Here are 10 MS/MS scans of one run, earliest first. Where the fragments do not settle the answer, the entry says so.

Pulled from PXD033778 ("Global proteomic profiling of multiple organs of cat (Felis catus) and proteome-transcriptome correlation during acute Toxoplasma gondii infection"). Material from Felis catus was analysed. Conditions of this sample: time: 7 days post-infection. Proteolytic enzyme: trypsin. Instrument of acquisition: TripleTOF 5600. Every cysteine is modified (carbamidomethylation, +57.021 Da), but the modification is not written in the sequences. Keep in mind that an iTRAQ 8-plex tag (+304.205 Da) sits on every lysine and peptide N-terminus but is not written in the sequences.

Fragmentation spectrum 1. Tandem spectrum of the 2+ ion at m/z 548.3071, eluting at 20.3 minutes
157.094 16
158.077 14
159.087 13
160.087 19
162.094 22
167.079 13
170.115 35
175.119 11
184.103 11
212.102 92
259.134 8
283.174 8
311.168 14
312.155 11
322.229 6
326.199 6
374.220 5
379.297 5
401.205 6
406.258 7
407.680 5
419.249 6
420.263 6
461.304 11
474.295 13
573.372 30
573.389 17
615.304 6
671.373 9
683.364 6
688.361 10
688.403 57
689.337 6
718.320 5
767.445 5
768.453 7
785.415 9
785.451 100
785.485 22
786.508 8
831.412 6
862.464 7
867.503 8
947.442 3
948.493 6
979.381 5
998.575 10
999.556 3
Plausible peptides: unassigned

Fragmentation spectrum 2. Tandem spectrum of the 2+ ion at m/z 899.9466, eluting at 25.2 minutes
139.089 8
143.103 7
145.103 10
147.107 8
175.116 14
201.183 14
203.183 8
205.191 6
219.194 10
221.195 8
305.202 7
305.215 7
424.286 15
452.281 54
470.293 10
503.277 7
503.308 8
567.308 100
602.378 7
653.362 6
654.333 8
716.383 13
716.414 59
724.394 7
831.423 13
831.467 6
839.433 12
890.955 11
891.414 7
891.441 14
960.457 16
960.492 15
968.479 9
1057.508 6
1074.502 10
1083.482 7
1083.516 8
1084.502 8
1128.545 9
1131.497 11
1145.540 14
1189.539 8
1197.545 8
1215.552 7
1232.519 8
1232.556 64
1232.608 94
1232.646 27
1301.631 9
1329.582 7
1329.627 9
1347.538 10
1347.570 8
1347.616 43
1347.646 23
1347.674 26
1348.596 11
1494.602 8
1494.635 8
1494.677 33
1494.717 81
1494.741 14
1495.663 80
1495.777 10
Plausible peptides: none found

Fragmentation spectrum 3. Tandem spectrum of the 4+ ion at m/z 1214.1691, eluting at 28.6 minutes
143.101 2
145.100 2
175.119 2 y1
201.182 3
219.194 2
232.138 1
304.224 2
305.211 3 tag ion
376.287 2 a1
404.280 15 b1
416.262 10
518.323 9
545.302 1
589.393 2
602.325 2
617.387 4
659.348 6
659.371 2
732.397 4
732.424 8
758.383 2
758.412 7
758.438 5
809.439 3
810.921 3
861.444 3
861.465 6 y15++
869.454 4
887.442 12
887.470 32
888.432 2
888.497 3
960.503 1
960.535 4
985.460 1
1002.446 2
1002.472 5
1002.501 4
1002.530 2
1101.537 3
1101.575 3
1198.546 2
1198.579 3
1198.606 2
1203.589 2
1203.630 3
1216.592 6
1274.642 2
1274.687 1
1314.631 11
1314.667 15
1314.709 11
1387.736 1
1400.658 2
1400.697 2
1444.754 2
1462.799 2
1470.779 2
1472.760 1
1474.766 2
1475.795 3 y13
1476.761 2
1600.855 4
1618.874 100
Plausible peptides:
1. VTFNTRFVMKTLMTICPGTVLLVFSISSWIVAAWTVR, uncertain, 60%
2. none of these, uncertain, 40%

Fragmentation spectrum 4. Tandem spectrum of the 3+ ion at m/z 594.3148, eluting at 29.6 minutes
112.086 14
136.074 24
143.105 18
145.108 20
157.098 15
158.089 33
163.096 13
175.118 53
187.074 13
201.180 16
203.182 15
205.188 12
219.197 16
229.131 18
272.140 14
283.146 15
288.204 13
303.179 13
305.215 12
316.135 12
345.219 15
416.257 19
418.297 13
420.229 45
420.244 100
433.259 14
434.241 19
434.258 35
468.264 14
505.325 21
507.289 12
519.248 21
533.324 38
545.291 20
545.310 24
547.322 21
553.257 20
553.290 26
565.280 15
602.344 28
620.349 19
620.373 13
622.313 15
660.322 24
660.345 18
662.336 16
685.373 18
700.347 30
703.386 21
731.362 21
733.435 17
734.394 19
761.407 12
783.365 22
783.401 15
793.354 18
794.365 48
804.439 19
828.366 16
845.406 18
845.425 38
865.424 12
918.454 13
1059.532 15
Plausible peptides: not identified

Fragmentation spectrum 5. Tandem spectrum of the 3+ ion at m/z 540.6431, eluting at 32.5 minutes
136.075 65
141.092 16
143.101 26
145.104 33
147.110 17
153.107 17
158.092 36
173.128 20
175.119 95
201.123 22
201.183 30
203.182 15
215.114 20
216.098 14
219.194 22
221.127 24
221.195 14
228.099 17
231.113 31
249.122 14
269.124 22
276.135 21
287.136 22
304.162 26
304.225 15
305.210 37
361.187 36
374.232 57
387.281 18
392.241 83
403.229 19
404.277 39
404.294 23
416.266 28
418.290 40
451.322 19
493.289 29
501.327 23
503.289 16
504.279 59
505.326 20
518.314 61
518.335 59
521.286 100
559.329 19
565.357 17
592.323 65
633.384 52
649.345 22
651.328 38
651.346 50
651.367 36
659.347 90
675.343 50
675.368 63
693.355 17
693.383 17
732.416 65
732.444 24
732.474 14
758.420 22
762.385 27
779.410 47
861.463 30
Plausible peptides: unidentified

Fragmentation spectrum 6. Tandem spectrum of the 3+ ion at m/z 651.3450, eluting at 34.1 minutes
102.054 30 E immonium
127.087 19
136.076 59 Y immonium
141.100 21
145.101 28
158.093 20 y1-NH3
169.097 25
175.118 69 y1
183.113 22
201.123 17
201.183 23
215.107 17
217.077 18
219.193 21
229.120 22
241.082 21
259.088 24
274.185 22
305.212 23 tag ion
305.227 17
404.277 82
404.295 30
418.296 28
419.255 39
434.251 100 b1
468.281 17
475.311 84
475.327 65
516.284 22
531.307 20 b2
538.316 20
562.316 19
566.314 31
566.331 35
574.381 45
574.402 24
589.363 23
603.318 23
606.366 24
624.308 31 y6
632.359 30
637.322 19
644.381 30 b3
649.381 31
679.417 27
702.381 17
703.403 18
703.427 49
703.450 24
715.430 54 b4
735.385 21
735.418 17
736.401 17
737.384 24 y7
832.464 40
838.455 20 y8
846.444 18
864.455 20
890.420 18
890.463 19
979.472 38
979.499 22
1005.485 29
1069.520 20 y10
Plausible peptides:
1. EPLAPAACTLSAAYGR, probable, 95%
Explained intensity: 26%
Cleavages seen: 9 of 15
Organism: Felis catus

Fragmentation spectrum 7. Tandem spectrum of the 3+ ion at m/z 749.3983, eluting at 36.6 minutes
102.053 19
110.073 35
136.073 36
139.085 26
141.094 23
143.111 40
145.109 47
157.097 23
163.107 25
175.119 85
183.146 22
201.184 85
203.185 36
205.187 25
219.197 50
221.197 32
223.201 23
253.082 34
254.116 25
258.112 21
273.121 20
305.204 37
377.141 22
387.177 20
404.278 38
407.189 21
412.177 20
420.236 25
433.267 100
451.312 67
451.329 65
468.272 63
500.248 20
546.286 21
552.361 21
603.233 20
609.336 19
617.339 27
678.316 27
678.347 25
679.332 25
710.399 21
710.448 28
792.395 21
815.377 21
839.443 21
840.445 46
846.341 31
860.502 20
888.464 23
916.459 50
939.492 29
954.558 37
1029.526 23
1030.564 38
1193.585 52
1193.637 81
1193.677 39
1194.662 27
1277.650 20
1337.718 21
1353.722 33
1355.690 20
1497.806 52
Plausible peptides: none found

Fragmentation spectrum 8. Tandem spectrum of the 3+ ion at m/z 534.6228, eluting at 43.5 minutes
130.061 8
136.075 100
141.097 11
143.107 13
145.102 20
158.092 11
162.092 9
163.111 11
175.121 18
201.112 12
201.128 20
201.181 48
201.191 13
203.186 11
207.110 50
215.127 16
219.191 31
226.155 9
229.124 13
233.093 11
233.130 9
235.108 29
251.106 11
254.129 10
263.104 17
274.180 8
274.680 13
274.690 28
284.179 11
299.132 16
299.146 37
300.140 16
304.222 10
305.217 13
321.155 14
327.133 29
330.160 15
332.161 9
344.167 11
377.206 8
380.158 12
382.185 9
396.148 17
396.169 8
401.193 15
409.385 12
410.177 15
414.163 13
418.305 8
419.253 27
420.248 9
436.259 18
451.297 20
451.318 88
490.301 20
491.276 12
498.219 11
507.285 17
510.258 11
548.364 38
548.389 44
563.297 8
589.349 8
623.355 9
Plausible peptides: no confident match

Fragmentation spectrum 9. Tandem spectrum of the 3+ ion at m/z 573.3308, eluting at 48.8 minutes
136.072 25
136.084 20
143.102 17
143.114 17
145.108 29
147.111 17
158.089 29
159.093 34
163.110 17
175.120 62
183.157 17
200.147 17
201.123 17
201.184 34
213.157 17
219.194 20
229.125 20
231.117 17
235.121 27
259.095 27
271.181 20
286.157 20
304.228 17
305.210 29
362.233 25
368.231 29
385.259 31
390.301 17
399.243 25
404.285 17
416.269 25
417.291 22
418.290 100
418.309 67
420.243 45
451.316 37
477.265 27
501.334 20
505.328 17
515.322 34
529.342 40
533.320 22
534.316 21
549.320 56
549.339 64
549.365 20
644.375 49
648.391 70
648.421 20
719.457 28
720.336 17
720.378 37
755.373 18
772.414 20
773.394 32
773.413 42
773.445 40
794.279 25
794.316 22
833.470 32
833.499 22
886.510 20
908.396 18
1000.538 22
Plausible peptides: unknown

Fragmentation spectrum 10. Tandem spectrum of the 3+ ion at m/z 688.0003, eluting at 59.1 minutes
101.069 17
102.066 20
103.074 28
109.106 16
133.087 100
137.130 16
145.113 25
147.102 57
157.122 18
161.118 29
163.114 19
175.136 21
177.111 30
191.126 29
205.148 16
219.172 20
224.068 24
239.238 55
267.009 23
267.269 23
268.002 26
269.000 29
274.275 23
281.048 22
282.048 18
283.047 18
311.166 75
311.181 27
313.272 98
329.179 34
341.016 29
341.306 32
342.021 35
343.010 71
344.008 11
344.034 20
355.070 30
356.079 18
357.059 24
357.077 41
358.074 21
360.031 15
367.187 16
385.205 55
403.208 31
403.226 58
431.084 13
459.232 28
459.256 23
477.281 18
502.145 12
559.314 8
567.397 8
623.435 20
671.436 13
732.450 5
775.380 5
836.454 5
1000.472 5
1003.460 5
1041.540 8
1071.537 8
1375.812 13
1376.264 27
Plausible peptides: no confident match